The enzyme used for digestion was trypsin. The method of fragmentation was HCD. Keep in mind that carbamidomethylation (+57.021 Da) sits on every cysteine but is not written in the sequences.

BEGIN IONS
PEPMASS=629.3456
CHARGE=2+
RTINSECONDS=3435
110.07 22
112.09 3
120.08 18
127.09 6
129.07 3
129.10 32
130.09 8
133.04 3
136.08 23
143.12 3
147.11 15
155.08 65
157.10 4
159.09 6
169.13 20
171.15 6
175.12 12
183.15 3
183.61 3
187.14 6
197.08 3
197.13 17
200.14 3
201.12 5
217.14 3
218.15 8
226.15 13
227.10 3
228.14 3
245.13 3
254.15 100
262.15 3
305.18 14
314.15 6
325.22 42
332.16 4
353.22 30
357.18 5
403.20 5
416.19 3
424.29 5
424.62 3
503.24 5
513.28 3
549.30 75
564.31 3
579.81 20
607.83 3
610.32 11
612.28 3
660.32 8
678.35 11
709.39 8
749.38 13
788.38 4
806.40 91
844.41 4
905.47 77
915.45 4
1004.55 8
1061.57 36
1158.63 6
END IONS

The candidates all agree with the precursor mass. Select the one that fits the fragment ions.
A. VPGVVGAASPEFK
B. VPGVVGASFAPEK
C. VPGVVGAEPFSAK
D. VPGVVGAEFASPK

Answer: C

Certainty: 99%
Peak annotations: y1 = 147.11; y2 = 218.15; y3 = 305.18; y5 = 549.30; y6 = 678.35; y7 = 749.38; y8 = 806.40; y9 = 905.47; y10 = 1004.55; y11 = 1061.57; y12 = 1158.63; y12^2 = 579.81; b2 = 197.13; b3 = 254.15; b4 = 353.22; b8 = 709.39; y1-H2O = 129.10; y1-NH3 = 130.09; y2-H2O = 200.14; y2-NH3 = 201.12; y8-H2O = 788.38; a2 = 169.13; a3 = 226.15; a4 = 325.22; int(PG-CO) = 127.09; int(GA) = 129.07; int(PG) = 155.08; int(GV) = 157.10; int(PF-CO) = 217.14; int(EP) = 227.10; int(VGA) = 228.14; int(PF) = 245.13; int(PFS-H2O) = 314.15; int(PFS) = 332.16; int(VGAE) = 357.18; int(PFSA) = 403.20; F immonium = 120.08